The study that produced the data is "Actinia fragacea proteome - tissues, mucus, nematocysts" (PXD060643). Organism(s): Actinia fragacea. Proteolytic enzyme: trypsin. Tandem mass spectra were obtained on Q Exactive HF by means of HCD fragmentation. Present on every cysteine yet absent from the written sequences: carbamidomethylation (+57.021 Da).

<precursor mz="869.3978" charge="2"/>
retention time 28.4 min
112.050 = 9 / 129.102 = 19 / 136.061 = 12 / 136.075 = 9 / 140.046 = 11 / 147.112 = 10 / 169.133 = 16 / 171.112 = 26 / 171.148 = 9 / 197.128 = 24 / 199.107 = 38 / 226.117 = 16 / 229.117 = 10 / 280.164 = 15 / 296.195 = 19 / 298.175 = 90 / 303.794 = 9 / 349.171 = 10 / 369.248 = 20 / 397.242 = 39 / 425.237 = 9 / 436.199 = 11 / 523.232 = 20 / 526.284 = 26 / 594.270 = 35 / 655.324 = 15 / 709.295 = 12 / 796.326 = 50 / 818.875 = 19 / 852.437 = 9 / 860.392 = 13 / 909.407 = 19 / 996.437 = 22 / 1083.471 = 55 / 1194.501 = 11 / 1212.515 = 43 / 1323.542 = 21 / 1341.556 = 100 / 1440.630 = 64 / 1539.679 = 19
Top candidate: TPVVEESSISDASSSDK
Confidence in the match: 99%
PTMs: none
Chemical formula: C70H116N18O33
Precursor mass error: -8.2 ppm
Source protein: Protein PRRC2C-like (LOC116297697, A0A6P8IAU6)
Order taken from the database: S15-D16
Marked peaks: y1-H2O at 129.102, y1 at 147.112, internal-PV-CO at 169.133, a2 at 171.112, internal-PV at 197.128, b2 at 199.107, internal-VE at 229.117, b3-H2O at 280.164, internal-PVV at 296.195, b3 at 298.175, y3 at 349.171, a4 at 369.248, b4 at 397.242, internal-PVVE at 425.237, y4 at 436.199, y5 at 523.232, b5 at 526.284, y6 at 594.270, b6 at 655.324, y7 at 709.295, y8 at 796.326, y16 2+ at 818.875, precursor-H2O 2+ at 860.392, y9 at 909.407, y10 at 996.437, y11 at 1083.471, y12-H2O at 1194.501, y12 at 1212.515, y13-H2O at 1323.542, y13 at 1341.556, y14 at 1440.630, y15 at 1539.679